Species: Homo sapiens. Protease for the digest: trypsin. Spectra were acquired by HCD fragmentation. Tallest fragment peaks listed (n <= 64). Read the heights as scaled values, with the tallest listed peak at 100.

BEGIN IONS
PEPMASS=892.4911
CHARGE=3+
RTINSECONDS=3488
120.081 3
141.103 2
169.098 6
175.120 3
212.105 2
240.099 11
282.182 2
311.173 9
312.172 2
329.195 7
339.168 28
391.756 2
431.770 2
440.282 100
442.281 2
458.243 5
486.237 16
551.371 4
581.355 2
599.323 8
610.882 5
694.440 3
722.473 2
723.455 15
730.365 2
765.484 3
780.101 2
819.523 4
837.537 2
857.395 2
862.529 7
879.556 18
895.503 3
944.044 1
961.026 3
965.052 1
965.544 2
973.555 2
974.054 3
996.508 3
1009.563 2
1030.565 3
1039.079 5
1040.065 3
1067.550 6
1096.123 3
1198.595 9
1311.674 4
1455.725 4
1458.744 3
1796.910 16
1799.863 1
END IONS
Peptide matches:
1. [Gln->pyro-Glu]-QQVFIMAATNRPDIIDPAILRPGR [probable]
Chemical formula: C119H195N35O33S
Calculated monoisotopic mass: 2674.4377 Da
Error: +5.1 ppm
Intensity explained: 79%
Source protein: Nuclear valosin-containing protein-like (NVL, O15381)
Position in protein: 716-739
Organism: Homo sapiens
Neutral mass: 2674.451 Da
Interpreted peaks:
mz,ion
175.120,y1
329.195,y3
391.756,y7++
879.556,y8
440.282,y8++
610.882,y11++
973.555,y18++
1039.079,y19++
240.099,b2
339.168,b3
486.237,b4
599.323,b5
730.365,b6
1455.725,b13
1796.910,b16
312.172,y3-NH3
581.355,y5-NH3
694.440,y6-NH3
765.484,y7-NH3
862.529,y8-NH3
431.770,y8-NH3++
1030.565,y19-NH3++
212.105,a2
311.173,a3
458.243,a4
141.103,internal-PA-CO
169.098,internal-PA
282.182,internal-PAI
551.371,internal-PAILR
120.081,imm(F)
974.054,y18++ M+1